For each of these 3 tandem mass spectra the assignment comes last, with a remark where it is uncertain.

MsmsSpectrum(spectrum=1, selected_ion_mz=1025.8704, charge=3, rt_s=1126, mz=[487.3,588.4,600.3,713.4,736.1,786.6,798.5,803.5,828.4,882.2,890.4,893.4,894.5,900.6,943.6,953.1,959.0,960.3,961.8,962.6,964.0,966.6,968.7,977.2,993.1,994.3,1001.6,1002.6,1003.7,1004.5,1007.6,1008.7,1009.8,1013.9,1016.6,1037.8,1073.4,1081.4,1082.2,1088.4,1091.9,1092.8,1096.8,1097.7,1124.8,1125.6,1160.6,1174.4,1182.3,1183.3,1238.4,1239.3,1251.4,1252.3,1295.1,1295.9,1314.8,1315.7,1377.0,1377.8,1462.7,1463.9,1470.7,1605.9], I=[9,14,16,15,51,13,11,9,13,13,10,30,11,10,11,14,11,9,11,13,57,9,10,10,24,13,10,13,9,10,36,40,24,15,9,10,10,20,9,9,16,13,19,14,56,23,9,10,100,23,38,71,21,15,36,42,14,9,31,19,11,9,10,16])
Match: VSHYIIN(+0.98)SSGPRPPVPPSPAQPPPGVSPSR
How sure: 95%
Protein's organism: Homo sapiens | Observed mass: 3074.589 Da
Peak annotations: 893.4 y9 | 1470.7 y15 | 736.1 y15^2 | 1037.8 y21^2 | 1081.4 y22^2 | 1124.8 y23^2 | 1182.3 y24^2 | 1295.1 y26^2 | 1377.0 y27^2 | 964.0 y28^3 | 487.3 b4 | 600.3 b5 | 713.4 b6 | 828.4 b7 | 1002.6 b9 | 1605.9 b15 | 803.5 b15^2 | 900.6 b17^2 | 1004.5 y10-NH3 | 894.5 y9 iso1 | 1003.7 b9 iso1

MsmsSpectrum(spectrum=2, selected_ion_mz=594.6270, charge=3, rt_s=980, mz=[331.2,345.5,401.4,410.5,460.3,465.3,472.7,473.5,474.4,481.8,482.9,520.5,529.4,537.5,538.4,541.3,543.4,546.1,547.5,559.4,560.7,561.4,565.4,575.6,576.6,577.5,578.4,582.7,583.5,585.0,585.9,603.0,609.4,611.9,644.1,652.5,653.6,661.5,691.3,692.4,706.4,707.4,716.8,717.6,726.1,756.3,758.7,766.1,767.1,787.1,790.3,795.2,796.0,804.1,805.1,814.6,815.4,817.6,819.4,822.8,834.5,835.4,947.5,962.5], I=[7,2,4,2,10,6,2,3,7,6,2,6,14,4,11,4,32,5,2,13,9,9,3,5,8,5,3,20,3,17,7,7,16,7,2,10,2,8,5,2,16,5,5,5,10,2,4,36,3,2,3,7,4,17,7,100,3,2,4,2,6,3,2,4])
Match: RTSMGGTQQQFVEGVR via the M+1 peak
How sure: 90%
Protein's organism: Homo sapiens | Observed mass: 1780.859 Da (M+1 peak)
Peak annotations: 331.2 y3 | 460.3 y4 | 559.4 y5 | 706.4 y6 | 834.5 y7 | 962.5 y8 | 481.8 y8^2 | 691.3 b7 | 819.4 b8 | 947.5 b9 | 538.4 b10^2 | 661.5 b12^2 | 726.1 b13^2 | 529.4 b10-H2O^2 | 652.5 b12-H2O^2 | 804.1 b15^2 or y15-H2O^2 | 692.4 b7 iso1 | 707.4 y6 iso1 | 835.4 y7 iso1

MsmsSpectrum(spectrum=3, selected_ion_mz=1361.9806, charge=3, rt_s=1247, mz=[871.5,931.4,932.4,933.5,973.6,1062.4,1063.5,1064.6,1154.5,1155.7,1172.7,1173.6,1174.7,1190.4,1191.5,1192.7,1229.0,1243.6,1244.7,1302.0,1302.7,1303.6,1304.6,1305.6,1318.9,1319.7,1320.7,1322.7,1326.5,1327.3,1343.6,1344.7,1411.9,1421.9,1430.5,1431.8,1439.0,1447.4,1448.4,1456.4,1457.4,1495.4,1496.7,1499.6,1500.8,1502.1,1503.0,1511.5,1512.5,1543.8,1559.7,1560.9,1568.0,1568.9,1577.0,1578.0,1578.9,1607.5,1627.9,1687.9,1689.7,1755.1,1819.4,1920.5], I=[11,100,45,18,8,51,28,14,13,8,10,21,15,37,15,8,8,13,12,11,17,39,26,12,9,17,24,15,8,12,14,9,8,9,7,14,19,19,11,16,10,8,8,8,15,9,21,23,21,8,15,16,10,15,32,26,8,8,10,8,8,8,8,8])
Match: TQHEEFVTSLAQQQQQQQQQQQQLQMPQMEAEVK via the M+1 peak
How sure: 20%
Not ruled out: TQHEEFVTSLAQQQQQQQ(+0.98)QQQQQLQMPQMEAEVK - 10%; TQHEEFVTSLAQQQQQQ(+0.98)QQQQQQLQMPQMEAEVK - 10%; TQHEEFVTSLAQQQQQQQQ(+0.98)QQQQLQMPQMEAEVK - 10%
Observed mass: 4082.920 Da (M+1 peak)
Peak annotations under the best match: 931.4 y8 | 1062.4 y9 | 1190.4 y10 | 1303.6 y11 | 1431.8 y12 | 1559.7 y13 | 1687.9 y14 | 1229.0 y20^2 | 1456.4 y24^2 | 871.5 b7 | 1172.7 b10 | 1243.6 b11 | 1499.6 b13 | 1326.5 b22^2 | 1577.0 b26^2 | 1689.7 b28^2 | 1755.1 b29^2 | 1819.4 b30^2 | 1154.5 b10-H2O | 1343.6 a12 | 1447.4 b24^2 or y24-H2O^2 | 932.4 y8 iso1 | 1063.5 y9 iso1 | 1155.7 b10-H2O iso1 | 1191.5 y10 iso1 | 1244.7 b11 iso1 | 1304.6 y11 iso1 | 1560.9 y13 iso1

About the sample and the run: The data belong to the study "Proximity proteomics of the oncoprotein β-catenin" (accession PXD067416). The analysed material came from Homo sapiens. Sample details: strain: HEK293T; material: cells, streptavidin pull-down of biotinylated proteins; genotype: BioID-CTNNB1 fusion, transient; treatment: biotin; dose: 50 µM biotin; time: 18 h biotin labelling; medium: DMEM with 10% fetal bovine serum. Digestion protease: trypsin. Run on LTQ Orbitrap Velos, fragmented with CID. Expect fragment mass errors of up to 0.5 m/z.